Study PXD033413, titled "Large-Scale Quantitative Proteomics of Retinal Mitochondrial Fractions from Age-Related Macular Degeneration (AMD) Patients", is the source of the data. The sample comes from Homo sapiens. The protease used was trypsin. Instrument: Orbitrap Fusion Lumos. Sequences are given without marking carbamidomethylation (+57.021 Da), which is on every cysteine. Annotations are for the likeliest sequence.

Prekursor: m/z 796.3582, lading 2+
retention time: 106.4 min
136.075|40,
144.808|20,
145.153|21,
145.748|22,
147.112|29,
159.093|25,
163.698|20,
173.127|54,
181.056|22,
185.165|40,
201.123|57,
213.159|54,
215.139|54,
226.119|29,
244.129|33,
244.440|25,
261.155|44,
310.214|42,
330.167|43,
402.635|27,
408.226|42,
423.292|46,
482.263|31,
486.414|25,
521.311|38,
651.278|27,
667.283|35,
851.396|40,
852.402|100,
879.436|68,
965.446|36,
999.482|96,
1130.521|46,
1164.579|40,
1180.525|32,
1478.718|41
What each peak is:
- 147.112: y1
- 261.155: y2
- 408.226: y3
- 521.311: y4
- 852.402: y7
- 999.482: y8
- 1130.521: y9
- 201.123: b2
- 244.129: y2-NH3
- 173.127: a2
Rank 1: VTNM(ox)MFSEDLFNK
Match confidence: near certain, 98%
Mods: oxidation on M4 | Calculated mass: 1590.7058 Da | Precursor mass error: -2.5 ppm | Bonds covered: 8 of 12 | Taxon: Homo sapiens | Neutral mass: 1590.702 Da